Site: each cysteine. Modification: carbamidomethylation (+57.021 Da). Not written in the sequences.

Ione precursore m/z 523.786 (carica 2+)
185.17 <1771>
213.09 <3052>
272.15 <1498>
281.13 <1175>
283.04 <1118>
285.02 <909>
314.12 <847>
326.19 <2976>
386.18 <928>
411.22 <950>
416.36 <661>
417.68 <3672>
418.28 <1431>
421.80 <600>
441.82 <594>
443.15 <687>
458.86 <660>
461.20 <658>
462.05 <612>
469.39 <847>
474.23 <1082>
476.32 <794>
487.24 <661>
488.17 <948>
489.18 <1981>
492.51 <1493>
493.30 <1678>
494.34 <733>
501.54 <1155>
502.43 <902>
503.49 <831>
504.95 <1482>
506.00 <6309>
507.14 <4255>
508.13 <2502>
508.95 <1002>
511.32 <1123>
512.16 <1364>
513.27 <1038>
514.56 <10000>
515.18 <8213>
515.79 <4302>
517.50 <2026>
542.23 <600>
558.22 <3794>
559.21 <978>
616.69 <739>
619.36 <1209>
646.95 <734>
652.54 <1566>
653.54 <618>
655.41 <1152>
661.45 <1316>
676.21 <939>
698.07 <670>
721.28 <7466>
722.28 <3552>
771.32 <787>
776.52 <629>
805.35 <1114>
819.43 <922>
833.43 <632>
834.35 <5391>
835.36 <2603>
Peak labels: [(272.15, "y2 +PR"), (386.18, "y3 +N"), (443.15, "y4 +G"), (558.22, "y5 +N[Deamidated]"), (721.28, "y6 +Y"), (834.35, "y7 +I"), (417.68, "y7^2"), (474.23, "y8^2 +L"), (213.09, "b2 +VL"), (326.19, "b3 +I"), (489.18, "b4 +Y"), (661.45, "b6 +N[Deamidated]G"), (185.17, "a2"), (461.20, "a4"), (514.56, "p-18^2"), (559.21, "y5 isotope"), (722.28, "y6 isotope"), (835.36, "y7 isotope")]
Rank 1: VLIYN[Deamidated]GNPR (near certain)
Modified residues: deamidation on N5
Calculated monoisotopic mass: 1045.5556 Da
Backbone bonds with an ion: 7 of 8
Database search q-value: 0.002
From protein: Integrin alpha-8 (Itga8, A2ARA8)
Location: 418-426
Organism: Mus musculus

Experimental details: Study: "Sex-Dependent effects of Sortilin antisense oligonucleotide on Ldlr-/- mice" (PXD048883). Material from Mus musculus was analysed. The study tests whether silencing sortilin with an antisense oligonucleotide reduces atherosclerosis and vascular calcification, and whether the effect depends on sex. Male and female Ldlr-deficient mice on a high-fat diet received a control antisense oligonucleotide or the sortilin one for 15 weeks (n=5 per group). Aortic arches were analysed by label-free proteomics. Sample conditions: material: aortic arch; genotype: Ldlr knockout; medium: high-fat diet; time: 15 weeks of treatment; treatment: control antisense oligonucleotide (ASO-CT). Proteins were cut into peptides with trypsin. Fragment spectra were generated by CID and measured on Orbitrap Fusion Lumos. The fragment scans are low resolution (about ±0.5 m/z).